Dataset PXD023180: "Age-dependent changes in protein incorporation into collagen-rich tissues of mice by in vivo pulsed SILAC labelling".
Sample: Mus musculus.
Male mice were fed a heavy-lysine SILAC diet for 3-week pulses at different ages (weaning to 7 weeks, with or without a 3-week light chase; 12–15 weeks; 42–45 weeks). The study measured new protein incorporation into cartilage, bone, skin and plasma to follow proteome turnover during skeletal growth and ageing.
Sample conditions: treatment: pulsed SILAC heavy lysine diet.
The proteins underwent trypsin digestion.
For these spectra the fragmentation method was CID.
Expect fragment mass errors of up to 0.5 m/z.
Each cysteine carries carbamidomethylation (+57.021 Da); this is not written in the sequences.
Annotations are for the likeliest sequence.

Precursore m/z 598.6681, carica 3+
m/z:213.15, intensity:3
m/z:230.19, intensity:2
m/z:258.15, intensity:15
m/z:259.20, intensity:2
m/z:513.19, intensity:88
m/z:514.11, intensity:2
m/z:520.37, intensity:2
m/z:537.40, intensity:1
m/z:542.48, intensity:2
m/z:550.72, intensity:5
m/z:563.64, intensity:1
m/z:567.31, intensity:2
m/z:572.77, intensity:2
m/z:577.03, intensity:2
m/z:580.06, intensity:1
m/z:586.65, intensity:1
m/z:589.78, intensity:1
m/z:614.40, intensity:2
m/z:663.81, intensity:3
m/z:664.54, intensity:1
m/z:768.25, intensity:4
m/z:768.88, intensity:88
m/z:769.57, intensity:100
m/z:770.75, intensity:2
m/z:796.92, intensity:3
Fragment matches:
258.15: b3
513.19: y13+++
550.72: y14+++
614.40: y10++
663.81: y11++
768.88: y13++
First choice: SGIPIVTSPYQIHFTK(+6.02)
Certainty: 0.90
Theoretical neutral mass: 1792.9819 Da
Bonds covered: 4 of 15
Organism: Mus musculus
Precursor neutral mass: 1792.982 Da
Residues whose order the peaks leave open: S1-G2, P4-I5, T7-K16